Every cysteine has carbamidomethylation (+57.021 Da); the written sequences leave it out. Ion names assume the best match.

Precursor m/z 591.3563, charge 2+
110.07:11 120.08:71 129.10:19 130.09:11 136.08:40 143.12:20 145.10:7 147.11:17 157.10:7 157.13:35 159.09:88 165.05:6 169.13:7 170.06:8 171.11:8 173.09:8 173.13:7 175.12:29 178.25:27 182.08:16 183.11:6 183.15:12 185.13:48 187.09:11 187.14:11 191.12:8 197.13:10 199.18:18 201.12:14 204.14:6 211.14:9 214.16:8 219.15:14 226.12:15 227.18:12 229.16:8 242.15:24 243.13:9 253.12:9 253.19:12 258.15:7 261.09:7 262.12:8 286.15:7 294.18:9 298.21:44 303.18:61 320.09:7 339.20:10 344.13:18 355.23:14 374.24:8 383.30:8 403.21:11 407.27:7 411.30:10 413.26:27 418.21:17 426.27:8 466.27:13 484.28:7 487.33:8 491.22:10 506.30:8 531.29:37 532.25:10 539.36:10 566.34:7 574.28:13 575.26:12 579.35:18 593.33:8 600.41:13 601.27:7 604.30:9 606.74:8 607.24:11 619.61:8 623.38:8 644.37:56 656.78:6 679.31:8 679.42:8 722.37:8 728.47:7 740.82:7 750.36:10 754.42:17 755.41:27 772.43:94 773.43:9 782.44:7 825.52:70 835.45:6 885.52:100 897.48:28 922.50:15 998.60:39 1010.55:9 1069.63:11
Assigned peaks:
y_1 147.11
y_3 374.24
y_4 487.33
y_5 600.41
y_6 728.47
y_7 825.52
y_7(2+) 413.26
y_8(2+) 506.30
b_2 171.11
b_8 922.50
y_1-H2O 129.10
y_1-NH3 130.09
a_2 143.12
immonium W 159.09
Proposed peptides: {"GLWPQILNLK": "99%"}
Mods: none
Formula: C57H92N14O13
Precursor error: +1.0 ppm
Intensity explained: 18%
Cleavages seen: 8 of 9
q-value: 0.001
Residues the ladder does not order: G1-L2

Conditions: This one is from Moorella thermoacetica ATCC 39073. The sample: strain: ATCC 39073. Enzymatic digestion was performed using trypsin. These are HCD spectra acquired on Orbitrap Fusion Lumos.